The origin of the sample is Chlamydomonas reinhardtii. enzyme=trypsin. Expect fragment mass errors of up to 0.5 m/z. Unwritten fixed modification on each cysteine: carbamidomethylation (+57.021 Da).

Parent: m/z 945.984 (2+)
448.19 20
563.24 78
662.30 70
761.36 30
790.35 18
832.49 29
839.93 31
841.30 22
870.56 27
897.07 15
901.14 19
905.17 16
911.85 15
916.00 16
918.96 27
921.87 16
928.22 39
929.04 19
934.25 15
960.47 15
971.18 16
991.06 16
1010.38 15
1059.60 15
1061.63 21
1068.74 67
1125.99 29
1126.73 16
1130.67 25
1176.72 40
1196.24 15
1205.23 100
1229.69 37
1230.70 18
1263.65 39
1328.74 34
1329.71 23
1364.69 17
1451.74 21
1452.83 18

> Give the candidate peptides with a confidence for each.
LVVQSTSDTQAVVDICR (prob. 90%)

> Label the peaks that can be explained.
y3	448.19
y4	563.24
y5	662.30
y6	761.36
y14²⁺	790.35
y7	832.49
y15²⁺	839.93
y8	960.47
b10	1059.60
y9	1061.63
b11	1130.67
y10	1176.72
b12	1229.69
b12 iso1	1230.70
y11	1263.65
b13	1328.74
b13 iso1	1329.71
y12	1364.69
y13	1451.74
y13 iso1	1452.83

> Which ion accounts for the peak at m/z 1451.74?
Ion: y13. m/z: 1451.74. Corresponds to the last 13 residues (STSDTQAVVDICR), charge 1+.

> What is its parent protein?
Autolysin (P31178), residues 592 to 608; the same sequence is also encoded elsewhere (other genes: 3).

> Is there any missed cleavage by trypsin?
Missed sites: 0.